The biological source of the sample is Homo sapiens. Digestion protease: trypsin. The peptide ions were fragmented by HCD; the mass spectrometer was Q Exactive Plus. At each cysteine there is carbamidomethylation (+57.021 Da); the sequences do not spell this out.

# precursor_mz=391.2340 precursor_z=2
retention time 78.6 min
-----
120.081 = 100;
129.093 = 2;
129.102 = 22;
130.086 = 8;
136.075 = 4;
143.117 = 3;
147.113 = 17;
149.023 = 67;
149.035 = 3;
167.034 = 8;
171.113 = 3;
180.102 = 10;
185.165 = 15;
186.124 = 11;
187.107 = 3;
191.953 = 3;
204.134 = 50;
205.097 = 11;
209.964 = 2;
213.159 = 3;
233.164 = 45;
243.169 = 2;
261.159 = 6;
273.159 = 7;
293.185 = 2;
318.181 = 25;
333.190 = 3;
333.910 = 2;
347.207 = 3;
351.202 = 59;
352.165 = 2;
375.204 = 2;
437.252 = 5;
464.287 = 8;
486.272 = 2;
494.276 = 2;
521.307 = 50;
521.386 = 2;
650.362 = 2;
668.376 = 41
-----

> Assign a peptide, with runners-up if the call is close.
  LVPPGGNK: probable, 90%

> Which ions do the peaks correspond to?
129.102,y1-18
130.086,y1-17
147.113,y1
185.165,a2
213.159,b2
261.159,y2
318.181,y3
351.202,int(VPPG)
375.204,y4
464.287,b5
521.307,b6
668.376,y7

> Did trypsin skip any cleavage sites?
It has none.

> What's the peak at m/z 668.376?
The peak at m/z 668.376 belongs to y7, i.e. the last 7 residues (VPPGGNK), charge 1+.

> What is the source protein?
Signal peptide peptidase-like 2B (SPPL2B, Q8TCT7), residues 123 to 130.

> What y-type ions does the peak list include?
y1, y2, y3, y4 and y7.